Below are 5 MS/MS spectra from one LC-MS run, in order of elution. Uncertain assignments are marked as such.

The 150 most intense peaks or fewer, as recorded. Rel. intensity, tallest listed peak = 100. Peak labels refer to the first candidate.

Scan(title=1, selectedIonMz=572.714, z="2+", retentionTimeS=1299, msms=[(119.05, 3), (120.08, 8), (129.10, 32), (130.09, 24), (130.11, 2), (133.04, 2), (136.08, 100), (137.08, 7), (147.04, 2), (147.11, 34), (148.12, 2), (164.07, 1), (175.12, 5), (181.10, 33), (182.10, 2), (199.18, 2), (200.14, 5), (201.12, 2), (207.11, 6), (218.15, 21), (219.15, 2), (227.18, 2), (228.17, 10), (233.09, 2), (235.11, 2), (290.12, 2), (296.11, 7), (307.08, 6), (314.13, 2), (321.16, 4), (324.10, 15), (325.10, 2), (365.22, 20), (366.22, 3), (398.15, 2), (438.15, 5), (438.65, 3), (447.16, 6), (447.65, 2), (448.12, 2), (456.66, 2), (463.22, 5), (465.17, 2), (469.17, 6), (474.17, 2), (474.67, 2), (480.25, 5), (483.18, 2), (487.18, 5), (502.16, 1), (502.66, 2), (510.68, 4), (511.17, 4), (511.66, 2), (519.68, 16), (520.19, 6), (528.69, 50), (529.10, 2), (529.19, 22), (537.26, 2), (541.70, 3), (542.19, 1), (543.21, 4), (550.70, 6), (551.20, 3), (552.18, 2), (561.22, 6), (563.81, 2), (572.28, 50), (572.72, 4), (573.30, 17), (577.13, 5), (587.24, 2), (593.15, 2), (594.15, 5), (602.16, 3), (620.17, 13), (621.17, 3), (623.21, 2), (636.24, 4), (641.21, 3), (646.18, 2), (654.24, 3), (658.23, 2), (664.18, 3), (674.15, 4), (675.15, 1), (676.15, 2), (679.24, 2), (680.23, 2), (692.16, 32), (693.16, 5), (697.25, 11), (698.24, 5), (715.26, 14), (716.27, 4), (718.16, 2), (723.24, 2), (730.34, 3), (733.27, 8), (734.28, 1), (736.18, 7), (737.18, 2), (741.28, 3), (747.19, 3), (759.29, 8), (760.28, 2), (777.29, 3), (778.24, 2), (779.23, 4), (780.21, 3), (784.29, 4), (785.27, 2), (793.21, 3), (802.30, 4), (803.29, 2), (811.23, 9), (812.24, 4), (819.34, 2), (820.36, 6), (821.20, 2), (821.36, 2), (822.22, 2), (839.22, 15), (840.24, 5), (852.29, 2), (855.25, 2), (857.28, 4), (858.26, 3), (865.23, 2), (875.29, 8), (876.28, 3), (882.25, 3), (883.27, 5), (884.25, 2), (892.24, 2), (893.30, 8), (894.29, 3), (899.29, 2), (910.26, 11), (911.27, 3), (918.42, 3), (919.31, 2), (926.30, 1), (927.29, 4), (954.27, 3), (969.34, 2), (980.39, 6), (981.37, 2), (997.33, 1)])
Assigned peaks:
136.08: imm. Y
147.11: y1
129.10: y1-18
130.09: y1-17
218.15: y2
365.22: y3
324.10: b2
120.08: imm. F
137.08: imm. Y isotope
296.11: a2
487.18: y4-17
200.14: y2-18
780.21: b6
366.22: y3 isotope
325.10: b2 isotope
587.24: y5-18
133.04: imm. C(cam)
219.15: y2 isotope
201.12: y2-17
130.11: y1-18 isotope
148.12: y1 isotope
Peptide matches:
1. YC(cam)TDTDFAK plus an aluminium ion in place of three protons (+23.958 Da), site not determined, 0.90
Neutral mass: 1143.413 Da

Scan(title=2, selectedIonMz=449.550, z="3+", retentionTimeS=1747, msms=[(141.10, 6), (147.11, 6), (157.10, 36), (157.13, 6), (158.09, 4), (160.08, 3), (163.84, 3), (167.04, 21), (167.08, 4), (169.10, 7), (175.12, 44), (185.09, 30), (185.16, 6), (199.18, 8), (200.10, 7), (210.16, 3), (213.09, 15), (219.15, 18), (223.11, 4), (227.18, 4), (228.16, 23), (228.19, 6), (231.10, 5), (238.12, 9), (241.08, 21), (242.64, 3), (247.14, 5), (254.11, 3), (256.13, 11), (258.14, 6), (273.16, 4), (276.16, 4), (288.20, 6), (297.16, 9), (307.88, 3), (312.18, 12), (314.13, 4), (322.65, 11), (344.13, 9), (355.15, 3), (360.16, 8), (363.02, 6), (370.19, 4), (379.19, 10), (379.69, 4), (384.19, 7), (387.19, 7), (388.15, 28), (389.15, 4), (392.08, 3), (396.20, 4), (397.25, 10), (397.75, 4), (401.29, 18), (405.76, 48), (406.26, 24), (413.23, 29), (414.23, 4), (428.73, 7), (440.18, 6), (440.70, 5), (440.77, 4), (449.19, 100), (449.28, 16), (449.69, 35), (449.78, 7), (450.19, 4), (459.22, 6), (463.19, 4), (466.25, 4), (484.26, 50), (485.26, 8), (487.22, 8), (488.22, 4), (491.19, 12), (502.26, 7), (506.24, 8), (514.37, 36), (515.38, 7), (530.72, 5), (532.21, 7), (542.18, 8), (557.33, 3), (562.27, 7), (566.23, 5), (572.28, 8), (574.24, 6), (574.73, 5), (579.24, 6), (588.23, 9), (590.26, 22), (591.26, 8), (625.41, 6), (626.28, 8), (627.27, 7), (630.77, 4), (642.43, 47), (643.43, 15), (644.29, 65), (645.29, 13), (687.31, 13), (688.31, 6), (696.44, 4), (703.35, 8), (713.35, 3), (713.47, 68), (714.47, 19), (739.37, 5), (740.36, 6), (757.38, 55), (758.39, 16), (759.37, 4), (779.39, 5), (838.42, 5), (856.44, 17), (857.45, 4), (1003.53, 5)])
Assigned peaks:
644.29: y5
757.38: y6
484.26: y4
175.12: y1
413.23: y3
590.26: b5
856.44: y7
758.39: y6 isotope
645.29: y5 isotope
491.19: b4
312.18: y2
322.65: y5^2
379.19: y6^2
344.13: b3
626.28: y5-18
703.35: b6
591.26: b5 isotope
485.26: y4 isotope
360.16: int(T(-h2o)EF)
502.26: y8^2
428.73: y7^2
562.27: a5
627.27: y5-17
740.36: y6-17
459.22: int(T(-h2o)EFV)
739.37: y6-18
379.69: y6^2 isotope
370.19: y6-18^2
314.13: y5-17^2
158.09: y1-17
396.20: y3-17
414.23: y3 isotope
857.45: y7 isotope
466.25: y4-18
242.64: y4^2
Peptide matches:
1. MT(-h2o)EFVLC(cam)ATHR, 0.60
2. MTE(-h2o)FVLC(cam)ATHR, 0.30
3. another sequence or form, 0.10
The peaks do not settle the modification site.
Protein's organism: Equus caballus
Neutral mass: 1345.628 Da

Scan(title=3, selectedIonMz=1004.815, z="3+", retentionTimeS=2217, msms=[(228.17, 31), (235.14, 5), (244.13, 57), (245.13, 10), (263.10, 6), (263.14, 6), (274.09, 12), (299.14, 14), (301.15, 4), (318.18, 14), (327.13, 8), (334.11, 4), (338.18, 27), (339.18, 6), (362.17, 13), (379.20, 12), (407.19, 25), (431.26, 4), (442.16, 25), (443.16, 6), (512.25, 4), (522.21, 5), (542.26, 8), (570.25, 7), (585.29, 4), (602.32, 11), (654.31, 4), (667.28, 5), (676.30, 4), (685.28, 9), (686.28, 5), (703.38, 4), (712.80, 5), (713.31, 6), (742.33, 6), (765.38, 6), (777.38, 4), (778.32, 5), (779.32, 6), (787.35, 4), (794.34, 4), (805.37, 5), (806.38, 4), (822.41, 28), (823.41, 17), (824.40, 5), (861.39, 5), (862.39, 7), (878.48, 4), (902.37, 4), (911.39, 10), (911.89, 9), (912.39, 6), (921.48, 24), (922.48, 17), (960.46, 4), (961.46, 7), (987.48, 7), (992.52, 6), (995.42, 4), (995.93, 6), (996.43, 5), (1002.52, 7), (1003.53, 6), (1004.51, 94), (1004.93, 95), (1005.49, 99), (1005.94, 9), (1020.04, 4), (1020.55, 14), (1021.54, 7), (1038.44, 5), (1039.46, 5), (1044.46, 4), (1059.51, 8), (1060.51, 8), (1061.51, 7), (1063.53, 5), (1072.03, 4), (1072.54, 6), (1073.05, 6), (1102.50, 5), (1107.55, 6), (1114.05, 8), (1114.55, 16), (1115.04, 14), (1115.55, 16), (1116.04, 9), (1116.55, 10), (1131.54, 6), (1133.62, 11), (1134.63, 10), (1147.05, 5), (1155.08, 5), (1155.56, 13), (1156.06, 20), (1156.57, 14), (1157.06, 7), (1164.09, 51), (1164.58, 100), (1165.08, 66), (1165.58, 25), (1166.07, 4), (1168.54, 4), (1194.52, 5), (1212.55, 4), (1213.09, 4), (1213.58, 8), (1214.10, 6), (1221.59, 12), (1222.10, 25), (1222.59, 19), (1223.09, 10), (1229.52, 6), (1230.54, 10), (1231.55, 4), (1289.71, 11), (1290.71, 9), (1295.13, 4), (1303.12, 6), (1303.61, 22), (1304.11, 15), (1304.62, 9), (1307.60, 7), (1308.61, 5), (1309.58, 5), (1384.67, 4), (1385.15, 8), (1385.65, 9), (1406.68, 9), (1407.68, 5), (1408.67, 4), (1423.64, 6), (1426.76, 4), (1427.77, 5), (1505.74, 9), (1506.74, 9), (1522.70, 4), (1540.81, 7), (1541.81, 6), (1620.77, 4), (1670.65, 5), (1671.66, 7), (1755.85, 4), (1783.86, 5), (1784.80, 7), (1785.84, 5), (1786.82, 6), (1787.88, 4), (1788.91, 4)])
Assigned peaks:
1164.58: y22^2 isotope
1165.08: y22^2 2nd isotope
244.13: b3
1164.09: y22^2
822.41: y8
442.16: int(YYD)
407.19: b4
1222.10: y23^2 isotope
1165.58: y22^2 3rd isotope
921.48: y9
1303.61: y24^2 isotope
1156.06: y22-17^2 isotope
1222.59: y23^2 2nd isotope
823.41: y8 isotope
1115.55: b21-18^2 isotope
1304.11: y24^2 2nd isotope
1115.04: b21-18^2
318.18: y3
1020.55: y10
1155.56: y22-17^2
379.20: a4
1221.59: y23^2
602.32: y6
1133.62: y11
1289.71: y13
1116.55: b21-18^2 3rd isotope
245.13: b3 isotope
1223.09: y23^2 3rd isotope
1134.63: y11 isotope
1116.04: b21-18^2 2nd isotope
685.28: b6
1290.71: y13 isotope
542.26: a5
570.25: b5
1540.81: y15
1073.05: y20^2 2nd isotope
765.38: y7
1072.54: y20^2 isotope
1303.12: y24^2
1541.81: y15 isotope
443.16: int(YYD) isotope
805.37: y8-17
667.28: b6-18
1427.77: y14 isotope
1063.53: y20-17^2
1155.08: y22-18^2
686.28: b6 isotope
431.26: y4
585.29: y6-17
1426.76: y14
1213.09: y23-17^2
301.15: y3-17
1384.67: y25^2
1072.03: y20^2
Peptide matches:
1. SGVYYDPSC(cam)TQNVNHGVLVVGYGNLNGK isolated at M+1, 0.55
2. SGVYYDPSC(cam)TQN(deam)VNHGVLVVGYGNLNGK, 0.25
3. SGVYYDPSC(cam)TQNVN(deam)HGVLVVGYGNLNGK, 0.10
4. SGVYYDPSC(cam)TQ(deam)NVNHGVLVVGYGNLNGK, 0.05
The extra dalton could be deamidation or an isotope peak.
Neutral mass: 3011.423 Da (M+1 peak)

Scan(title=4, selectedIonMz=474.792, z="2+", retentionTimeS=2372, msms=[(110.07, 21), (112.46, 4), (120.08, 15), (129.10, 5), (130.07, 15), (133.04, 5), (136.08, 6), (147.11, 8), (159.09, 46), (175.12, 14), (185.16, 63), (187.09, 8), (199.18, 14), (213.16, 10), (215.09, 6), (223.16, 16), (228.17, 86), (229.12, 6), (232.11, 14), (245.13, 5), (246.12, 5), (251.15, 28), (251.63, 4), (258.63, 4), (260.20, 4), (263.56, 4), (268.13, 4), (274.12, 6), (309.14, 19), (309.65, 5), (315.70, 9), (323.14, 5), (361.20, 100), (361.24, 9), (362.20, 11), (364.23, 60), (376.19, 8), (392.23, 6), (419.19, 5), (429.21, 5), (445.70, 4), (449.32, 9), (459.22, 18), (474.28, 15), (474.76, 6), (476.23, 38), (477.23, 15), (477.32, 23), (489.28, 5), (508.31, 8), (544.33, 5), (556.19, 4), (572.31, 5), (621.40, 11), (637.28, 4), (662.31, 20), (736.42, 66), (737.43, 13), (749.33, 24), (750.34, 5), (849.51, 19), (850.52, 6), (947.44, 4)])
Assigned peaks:
736.42: y6
185.16: a2
849.51: y7
477.23: int(DLFT)
120.08: imm. F
737.43: y6 isotope
621.40: y5
213.16: b2
361.24: y3
508.31: y4
147.11: y1
376.19: int(DLF)
129.10: y1-18
260.20: y2
Peptide matches:
1. VIDLFTIK, 0.99
Elemental formula: C46H77N9O12
Matched intensity: 25%
Protein's organism: Equus caballus
Neutral mass: 947.569 Da

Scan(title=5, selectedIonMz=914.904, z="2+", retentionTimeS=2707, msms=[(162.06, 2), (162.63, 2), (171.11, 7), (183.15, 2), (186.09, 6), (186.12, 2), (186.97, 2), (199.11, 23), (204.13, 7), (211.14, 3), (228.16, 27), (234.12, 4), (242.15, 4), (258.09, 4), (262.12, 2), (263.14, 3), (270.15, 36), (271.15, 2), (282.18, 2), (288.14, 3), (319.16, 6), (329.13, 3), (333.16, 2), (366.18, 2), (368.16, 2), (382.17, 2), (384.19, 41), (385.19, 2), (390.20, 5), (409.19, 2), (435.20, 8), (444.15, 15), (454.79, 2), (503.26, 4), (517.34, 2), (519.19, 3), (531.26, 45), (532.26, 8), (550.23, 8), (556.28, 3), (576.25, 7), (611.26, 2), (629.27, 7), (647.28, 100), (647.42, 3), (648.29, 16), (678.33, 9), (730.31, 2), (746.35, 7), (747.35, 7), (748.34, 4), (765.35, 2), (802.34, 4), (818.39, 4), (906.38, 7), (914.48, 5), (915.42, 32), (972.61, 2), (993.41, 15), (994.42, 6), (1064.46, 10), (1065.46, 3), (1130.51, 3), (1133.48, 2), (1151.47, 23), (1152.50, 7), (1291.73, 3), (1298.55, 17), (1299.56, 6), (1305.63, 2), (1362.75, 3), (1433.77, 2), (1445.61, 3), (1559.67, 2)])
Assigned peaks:
647.28: y6
531.26: b5
384.19: b4
270.15: b3
1151.47: y11
199.11: b2
1298.55: y12
648.29: y6 isotope
993.41: y9
444.15: int(PC(cam)AD)
1064.46: y10
678.33: b6
550.23: y5
532.26: b5 isotope
629.27: y6-18
746.35: y7
906.38: y8
576.25: y11^2
171.11: a2
204.13: y2
747.35: y7 isotope
319.16: y3
1299.56: y12 isotope
994.42: y9 isotope
186.09: int(AN)
390.20: y4
818.39: b8-18
258.09: int(PC(cam))
234.12: int(NF-28)
748.34: b7-17
242.15: a3
503.26: a5
1065.46: y10 isotope
1445.61: y13
329.13: int(PC(cam)A)
385.19: b4 isotope
366.18: b4-18
1559.67: y14
333.16: int(ANF)
271.15: b3 isotope
1133.48: y11-18
409.19: int(NFF)
262.12: int(NF)
765.35: b7
186.12: y2-18
Peptide matches:
1. (fo)-AVANFFSASC(cam)VPC(cam)ADGK, 0.90
Elemental formula: C78H117N21O26S2
Matched intensity: 78%
Protein's organism: Equus caballus
Neutral mass: 1827.793 Da

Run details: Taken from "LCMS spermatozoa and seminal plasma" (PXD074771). The sample originates from Equus caballus. Ejaculates separated into seminal plasma and sperm pellet; proteins digested and analysed by Vanquish nanoLC with Orbitrap Exploris 240 in DDA mode; Sequest HT search against horse UniProt proteome, 1% FDR. Recorded for this sample: material: spermatozoa (semen pellet). The protease here was trypsin. For these spectra the fragmentation method was HCD.